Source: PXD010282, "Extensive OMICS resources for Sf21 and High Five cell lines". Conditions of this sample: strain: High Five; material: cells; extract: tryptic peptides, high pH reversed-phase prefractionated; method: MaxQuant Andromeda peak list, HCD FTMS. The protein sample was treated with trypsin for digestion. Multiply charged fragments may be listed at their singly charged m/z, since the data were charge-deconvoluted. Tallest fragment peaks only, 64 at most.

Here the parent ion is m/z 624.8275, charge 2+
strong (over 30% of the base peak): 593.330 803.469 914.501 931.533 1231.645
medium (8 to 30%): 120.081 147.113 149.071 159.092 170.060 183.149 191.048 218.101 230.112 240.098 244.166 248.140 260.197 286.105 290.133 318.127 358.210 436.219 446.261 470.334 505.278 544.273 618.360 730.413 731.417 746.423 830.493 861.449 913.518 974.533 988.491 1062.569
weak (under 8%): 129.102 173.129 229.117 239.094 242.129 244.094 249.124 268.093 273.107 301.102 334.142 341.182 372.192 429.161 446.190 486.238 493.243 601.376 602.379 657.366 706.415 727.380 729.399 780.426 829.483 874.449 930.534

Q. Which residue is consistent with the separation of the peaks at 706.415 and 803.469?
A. A difference of 97.054 is observed; it matches proline (P), residue mass 97.053.

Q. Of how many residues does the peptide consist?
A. Peptide length = 10 residues.

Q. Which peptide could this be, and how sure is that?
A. WMQPIFGELK - very high

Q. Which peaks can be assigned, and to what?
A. y1 147.113; y2 260.197; y4 446.261; y5 593.330; y6 706.415; y7 803.469; y8 931.533; y9 1062.569; b2 318.127; b3 446.190; y1-H2O 129.102; y8-H2O 913.518; y8-NH3 914.501; b3-NH3 429.161; a2 290.133; internal FGE 334.142; internal PIFGEL 657.366; immonium F 120.081; immonium W 159.092

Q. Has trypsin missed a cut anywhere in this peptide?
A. Missed cleavages: none.